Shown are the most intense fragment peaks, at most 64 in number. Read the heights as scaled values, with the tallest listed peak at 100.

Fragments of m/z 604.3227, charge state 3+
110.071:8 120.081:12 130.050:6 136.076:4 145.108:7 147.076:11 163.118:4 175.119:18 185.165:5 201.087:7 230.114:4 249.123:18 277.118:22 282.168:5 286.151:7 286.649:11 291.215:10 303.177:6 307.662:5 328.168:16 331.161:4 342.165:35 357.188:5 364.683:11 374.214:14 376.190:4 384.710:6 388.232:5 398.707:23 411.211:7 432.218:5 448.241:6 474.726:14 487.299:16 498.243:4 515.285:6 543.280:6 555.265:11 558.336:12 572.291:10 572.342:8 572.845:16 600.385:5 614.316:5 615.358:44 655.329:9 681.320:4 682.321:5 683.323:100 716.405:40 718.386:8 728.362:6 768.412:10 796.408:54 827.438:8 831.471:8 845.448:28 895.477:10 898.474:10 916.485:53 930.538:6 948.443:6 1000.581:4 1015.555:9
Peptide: (itraq4)-HESGQLVAETGALAQR - very strong
PTMs: an iTRAQ 4-plex tag on the N-terminus; Elemental formula: C73[13C]3H127N24[15N]O26; Calculated mass: 1809.9455 Da; Precursor neutral mass: 1809.946 Da
Matched peaks:
immonium H	110.071
tag ion	145.108
y1	175.119
internal AE	201.087
internal TGA	230.114
b1	282.168
y2-17	286.151
y2	303.177
b5(2+)	342.165
y3-17	357.188
y3	374.214
b6(2+)	398.707
b2	411.211
b7(2+)	448.241
y4	487.299
b3	498.243
b4	555.265
y5	558.336
y6	615.358
a5	655.329
b5	683.323
y7	716.405
a6	768.412
b6	796.408
y8-18	827.438
y8	845.448
b7	895.477
y9-18	898.474
y9	916.485
y10	1015.555

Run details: This one is from Mus musculus. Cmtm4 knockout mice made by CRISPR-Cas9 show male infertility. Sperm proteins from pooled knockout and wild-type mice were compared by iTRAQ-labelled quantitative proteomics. Recorded for this sample: material: sperm; itraq mix: Cmtm4 knockout and wild type. Cleaved with trypsin. Mass spectrometer used: Q Exactive.